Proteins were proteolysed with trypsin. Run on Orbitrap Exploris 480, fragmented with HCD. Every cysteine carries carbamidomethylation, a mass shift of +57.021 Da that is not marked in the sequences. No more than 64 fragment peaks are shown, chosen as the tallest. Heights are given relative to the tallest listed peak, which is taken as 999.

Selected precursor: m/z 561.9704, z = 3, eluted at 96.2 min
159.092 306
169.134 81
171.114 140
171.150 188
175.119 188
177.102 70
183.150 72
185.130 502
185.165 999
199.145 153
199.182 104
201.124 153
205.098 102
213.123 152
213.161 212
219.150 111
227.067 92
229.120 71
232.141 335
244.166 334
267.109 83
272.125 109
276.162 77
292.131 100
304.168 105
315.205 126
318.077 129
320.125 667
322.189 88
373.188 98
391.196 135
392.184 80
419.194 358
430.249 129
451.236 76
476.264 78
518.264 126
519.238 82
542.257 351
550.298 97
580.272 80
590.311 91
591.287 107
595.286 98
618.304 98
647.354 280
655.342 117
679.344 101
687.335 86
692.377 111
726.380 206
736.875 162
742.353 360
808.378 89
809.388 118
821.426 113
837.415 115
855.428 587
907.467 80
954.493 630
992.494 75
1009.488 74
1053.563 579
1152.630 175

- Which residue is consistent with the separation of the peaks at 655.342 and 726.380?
  The gap amounts to 71.038; the matching residue is alanine (A) at residue mass 71.037.

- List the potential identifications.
  1. IVDGFVVVEALHEEK (prob. 0.99)

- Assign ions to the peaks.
  y4 542.257 | y5 +L 655.342 | y6 +A 726.380 | y7 +E 855.428 | y8 +V 954.493 | y9 +V 1053.563 | y10 +V 1152.630 | b2 +IV 213.161 | y7-H2O 837.415 | a2 185.165 | int VDG 272.125 | int GFV 304.168 | int DGF 320.125 | int ALH 322.189 | int VDGF 419.194

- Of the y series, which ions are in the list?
  y4, y5, y6, y7, y8, y9 and y10.